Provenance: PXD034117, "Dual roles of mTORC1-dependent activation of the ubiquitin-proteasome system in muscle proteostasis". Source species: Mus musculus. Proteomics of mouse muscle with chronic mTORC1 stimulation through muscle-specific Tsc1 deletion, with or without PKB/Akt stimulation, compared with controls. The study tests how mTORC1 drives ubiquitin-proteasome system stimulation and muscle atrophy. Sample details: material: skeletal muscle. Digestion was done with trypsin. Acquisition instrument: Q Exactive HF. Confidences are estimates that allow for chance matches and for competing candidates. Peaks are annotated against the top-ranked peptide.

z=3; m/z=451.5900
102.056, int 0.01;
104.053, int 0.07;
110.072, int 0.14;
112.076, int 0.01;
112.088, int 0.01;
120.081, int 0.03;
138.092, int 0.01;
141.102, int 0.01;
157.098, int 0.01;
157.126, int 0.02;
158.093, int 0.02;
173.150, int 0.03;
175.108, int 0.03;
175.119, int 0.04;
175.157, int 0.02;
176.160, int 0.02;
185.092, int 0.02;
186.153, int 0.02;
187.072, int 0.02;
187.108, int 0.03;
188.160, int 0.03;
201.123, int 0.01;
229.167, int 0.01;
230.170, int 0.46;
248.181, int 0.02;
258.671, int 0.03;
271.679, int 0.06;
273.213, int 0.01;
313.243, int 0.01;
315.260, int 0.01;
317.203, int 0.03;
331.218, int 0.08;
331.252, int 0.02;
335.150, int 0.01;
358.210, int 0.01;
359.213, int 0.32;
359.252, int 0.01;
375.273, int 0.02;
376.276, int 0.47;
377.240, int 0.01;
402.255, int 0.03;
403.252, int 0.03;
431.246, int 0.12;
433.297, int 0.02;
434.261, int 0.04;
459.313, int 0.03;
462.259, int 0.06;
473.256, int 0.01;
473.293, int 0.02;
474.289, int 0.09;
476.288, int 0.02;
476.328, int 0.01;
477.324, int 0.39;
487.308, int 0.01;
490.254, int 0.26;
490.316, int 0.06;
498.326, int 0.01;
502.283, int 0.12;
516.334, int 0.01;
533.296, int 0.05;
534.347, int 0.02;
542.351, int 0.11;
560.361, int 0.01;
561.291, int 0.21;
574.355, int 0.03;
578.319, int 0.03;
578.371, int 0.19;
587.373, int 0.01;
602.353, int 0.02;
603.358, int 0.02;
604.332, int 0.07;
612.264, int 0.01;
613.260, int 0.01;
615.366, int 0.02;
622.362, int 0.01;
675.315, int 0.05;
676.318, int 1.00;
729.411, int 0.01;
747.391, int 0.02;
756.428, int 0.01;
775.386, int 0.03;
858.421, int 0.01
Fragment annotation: y1 (376.276) | y2 (477.324) | y3 (578.371) | b1 (359.213) | b2 (490.254) | b3 (561.291) | b4 (676.318) | b5 (775.386) | y1-NH3 (359.252) | y2-H2O (459.313) | y3-H2O (560.361) | b6-H2O (858.421) | a1 (331.218) | a2 (462.259) | a3 (533.296) | a5 (747.391) | int. AD (187.072) | int. VT (201.123) | imm E (102.056) | imm M (104.053) | whole tag (230.170)
Possible identities:
  [TMT6plex]-EMADVTTK[TMT6plex] - 0.99
Chemical formula: C52[13C]8H103N11[15N]2O19S | Monoisotopic mass: 1351.7423 Da | Intensity explained: 67% | Bond coverage: 7 of 7 | Species: Mus musculus | Observed mass: 1351.748 Da | Residues whose order the peaks leave open: none